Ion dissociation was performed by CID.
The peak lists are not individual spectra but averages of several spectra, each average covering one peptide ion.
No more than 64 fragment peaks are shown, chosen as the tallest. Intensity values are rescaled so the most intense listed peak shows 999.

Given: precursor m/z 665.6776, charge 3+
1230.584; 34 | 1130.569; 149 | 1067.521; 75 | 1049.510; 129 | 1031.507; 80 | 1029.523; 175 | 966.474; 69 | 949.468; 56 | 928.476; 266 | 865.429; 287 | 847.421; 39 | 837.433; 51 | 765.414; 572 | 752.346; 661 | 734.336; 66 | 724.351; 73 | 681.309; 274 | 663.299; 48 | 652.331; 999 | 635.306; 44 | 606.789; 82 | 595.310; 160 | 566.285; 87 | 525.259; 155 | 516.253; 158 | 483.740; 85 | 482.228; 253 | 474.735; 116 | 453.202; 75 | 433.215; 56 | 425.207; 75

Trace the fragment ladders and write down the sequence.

The 3+ precursor ion, m/z 665.6776, has neutral mass 1994.011 Da.

Take water plus a proton (19.018) as the start and read the y series from the C-terminus:
y ion 425.207: +406.189 = a stretch of undetermined residues
y ion 482.228: +57.021 = G
y ion 595.310: +113.082 = L/I
y ion 652.331: +57.021 = G
y ion 765.414: +113.083 = L/I
y ion 928.476: +163.062 = Y
y ion 1029.523: +101.047 = T
y ion 1130.569: +101.046 = T
Whole peptide (MH+) minus the last y ion: 864.45 = a stretch of undetermined residues

From a start of one proton (1.007), the b ions read from the N-terminal end:
b ion 453.202: +452.195 = a stretch of undetermined residues
b ion 566.285: +113.083 = L/I
b ion 681.309: +115.024 = D
b ion 752.346: +71.037 = A
b ion 865.429: +113.083 = L/I
b ion 966.474: +101.045 = T
b ion 1067.521: +101.047 = T
b ion 1230.584: +163.063 = Y

Combined: (452.195 Da)LDALTTYLGLG(406.189 Da). These steps give only the mass of each gap. Mass does not tell L from I, so L stands for either.

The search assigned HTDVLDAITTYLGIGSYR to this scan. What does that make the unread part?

452.195 = HTDV (calculated 452.202)
406.189 = SYR (calculated 406.196)
Its calculated mass is 1994.011 Da, and the precursor gives 1994.011.

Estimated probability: 99%
Ions assigned:
m/z 425.207: y3
m/z 433.215: b8 2+
m/z 453.202: b4
m/z 474.735: b9-H2O 2+
m/z 482.228: y4
m/z 483.740: b9 2+
m/z 525.259: b10-H2O 2+
m/z 566.285: b5
m/z 595.310: y5
m/z 606.789: b11-H2O 2+
m/z 635.306: y6-NH3
m/z 652.331: y6
m/z 663.299: b6-H2O
m/z 681.309: b6
m/z 724.351: a7
m/z 734.336: b7-H2O
m/z 752.346: b7
m/z 765.414: y7
m/z 837.433: a8
m/z 847.421: b8-H2O
m/z 865.429: b8
m/z 928.476: y8
m/z 966.474: b9
m/z 1029.523: y9
m/z 1049.510: b10-H2O
m/z 1067.521: b10
m/z 1130.569: y10
m/z 1230.584: b11